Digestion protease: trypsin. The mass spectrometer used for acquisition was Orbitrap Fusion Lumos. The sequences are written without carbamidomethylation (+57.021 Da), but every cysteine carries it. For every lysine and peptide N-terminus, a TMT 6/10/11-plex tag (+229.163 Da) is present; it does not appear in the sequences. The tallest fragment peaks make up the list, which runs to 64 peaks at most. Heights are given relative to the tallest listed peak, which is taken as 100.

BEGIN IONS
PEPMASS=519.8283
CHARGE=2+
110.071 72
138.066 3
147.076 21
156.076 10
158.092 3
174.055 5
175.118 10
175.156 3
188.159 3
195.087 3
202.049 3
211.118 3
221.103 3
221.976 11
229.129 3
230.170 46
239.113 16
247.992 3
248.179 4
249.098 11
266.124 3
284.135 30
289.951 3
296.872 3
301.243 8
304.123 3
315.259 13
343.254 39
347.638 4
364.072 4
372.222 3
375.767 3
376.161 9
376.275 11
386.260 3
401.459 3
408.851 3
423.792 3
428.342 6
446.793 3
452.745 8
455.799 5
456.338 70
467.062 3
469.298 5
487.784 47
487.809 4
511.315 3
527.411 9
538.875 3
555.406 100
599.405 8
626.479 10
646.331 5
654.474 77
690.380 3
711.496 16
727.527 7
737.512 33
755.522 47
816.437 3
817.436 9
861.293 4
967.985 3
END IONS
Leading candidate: LIVVTHQ
Confidence: 0.90
Runners-up: none
PTMs: only the fixed ones
Molecular formula: C45[13C]4H84N11[15N]O12
Theoretical neutral mass: 1037.6436 Da
Precursor error: -1.5 ppm
Matched intensity: 70%
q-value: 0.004
Labelled peaks:
| m/z | ion |
|---|---|
| 555.406 | b3 |
| 654.474 | b4 |
| 110.071 | H immonium |
| 456.338 | b2 |
| 755.522 | b5 |
| 230.170 | cleaved tag |
| 343.254 | b1 |
| 737.512 | b5-H2O |
| 284.135 | y2 |
| 147.076 | y1 |
| 239.113 | TH internal |
| 315.259 | a1 |
| 626.479 | a4 |
| 527.411 | a3 |
| 727.527 | a5 |
| 428.342 | a2 |
| 511.315 | precursor-NH3^2 |
| 266.124 | y2-H2O |
| 221.103 | TH-H2O internal |
| 211.118 | TH-CO internal |
| 446.793 | b6^2 |